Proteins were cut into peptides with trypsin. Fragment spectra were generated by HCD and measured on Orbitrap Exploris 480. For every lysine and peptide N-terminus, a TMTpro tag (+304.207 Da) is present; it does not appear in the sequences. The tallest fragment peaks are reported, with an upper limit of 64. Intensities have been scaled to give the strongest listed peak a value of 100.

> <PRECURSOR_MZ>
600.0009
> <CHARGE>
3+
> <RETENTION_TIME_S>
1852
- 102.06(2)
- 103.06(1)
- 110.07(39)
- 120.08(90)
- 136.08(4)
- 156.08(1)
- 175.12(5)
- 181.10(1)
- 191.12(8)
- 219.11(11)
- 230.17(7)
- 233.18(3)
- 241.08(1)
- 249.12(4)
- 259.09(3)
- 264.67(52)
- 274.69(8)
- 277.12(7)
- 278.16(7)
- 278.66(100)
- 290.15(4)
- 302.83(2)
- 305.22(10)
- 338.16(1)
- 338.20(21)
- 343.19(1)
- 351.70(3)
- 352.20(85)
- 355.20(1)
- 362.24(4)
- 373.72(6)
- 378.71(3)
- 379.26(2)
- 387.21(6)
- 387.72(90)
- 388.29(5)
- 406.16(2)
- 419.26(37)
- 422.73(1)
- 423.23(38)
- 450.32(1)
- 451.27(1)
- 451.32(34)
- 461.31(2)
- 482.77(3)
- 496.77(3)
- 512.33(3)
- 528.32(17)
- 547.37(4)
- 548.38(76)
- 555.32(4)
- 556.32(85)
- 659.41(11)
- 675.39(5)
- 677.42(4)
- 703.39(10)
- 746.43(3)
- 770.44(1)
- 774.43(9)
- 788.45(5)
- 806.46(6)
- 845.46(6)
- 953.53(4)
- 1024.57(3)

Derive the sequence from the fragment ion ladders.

The precursor appears at m/z 600.0009 with charge 3+; its neutral mass is 1796.981 Da.

y-ion series, C-terminus onward, starting at 19.018 (water plus a proton):
y1 451.32: +432.30 = K(+304.21)
y2 548.38: +97.06 = P
y3 677.42: +129.04 = E
y4 806.46: +129.04 = E
y5 953.53: +147.07 = F
y6 1024.57: +71.04 = A
Last y ion to MH+: 773.42 = residues left unassigned

Series: b; read from: N-terminus; start: a proton (1.007):
b1 362.24: +361.23 = G with the terminal +304.21
b2 419.26: +57.02 = G
b3 556.32: +137.06 = H
b4 703.39: +147.07 = F
b5 774.43: +71.04 = A
b6 845.46: +71.03 = A

GGHFAAFEEPK matches; calculated mass 1796.971 Da.

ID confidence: near certain
Ions assigned: 102.06 E immonium; 110.07 H immonium; 120.08 F immonium; 191.12 internal FA-CO; 219.11 internal FA; 241.08 internal EE-H2O; 249.12 internal FE-CO; 259.09 internal EE; 274.69 y2++; 277.12 internal FE; 278.66 b3++; 290.15 internal FAA; 305.22 whole tag; 343.19 b4-H2O++; 352.20 b4++; 362.24 b1+; 378.71 b5-H2O++; 387.72 b5++; 406.16 internal FEE; 419.26 b2+; 423.23 b6++; 451.32 y1+; 496.77 b7++; 528.32 a3+; 548.38 y2+; 556.32 b3+; 659.41 y3-H2O+; 675.39 a4+; 677.42 y3+; 703.39 b4+; 746.43 a5+; 774.43 b5+; 788.45 y4-H2O+; 806.46 y4+; 845.46 b6+; 953.53 y5+; 1024.57 y6+